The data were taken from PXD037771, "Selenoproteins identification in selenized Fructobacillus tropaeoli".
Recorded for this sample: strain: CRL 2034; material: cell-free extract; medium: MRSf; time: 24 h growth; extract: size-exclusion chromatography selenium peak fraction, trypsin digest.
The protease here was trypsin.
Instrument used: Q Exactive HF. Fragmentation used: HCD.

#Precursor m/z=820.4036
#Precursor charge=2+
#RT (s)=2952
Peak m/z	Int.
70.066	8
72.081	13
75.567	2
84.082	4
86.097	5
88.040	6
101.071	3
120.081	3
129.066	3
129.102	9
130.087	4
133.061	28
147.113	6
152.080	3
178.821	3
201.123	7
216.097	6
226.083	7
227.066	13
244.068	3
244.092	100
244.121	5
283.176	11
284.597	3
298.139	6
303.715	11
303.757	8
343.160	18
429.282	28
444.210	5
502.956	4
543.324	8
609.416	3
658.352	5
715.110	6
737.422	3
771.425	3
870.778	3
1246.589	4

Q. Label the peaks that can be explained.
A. 147.113 is y1 | 429.282 is y4 | 543.324 is y5 | 658.352 is y6 | 244.092 is b2 | 343.160 is b3 | 444.210 is b4 | 129.102 is y1-H2O | 130.087 is y1-NH3 | 226.083 is b2-H2O | 227.066 is b2-NH3 | 88.040 is a1 | 216.097 is a2 | 201.123 is internal VT | 283.176 is internal PGK | 70.066 is imm. P | 72.081 is imm. V | 84.082 is imm. K-NH3 | 86.097 is imm. L/I | 101.071 is imm. Q | 120.081 is imm. F

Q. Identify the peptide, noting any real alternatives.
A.
1. DQVTDFYLDNPGKK [near certain, 99%]

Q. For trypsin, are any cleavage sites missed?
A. 1, C-terminal to K13.

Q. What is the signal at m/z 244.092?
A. It is b2 at m/z 244.092: the first 2 residues (DQ), charge 1+.

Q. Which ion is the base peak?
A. At m/z 244.092 the ion is b2, which denotes the first 2 residues (DQ), charge 1+.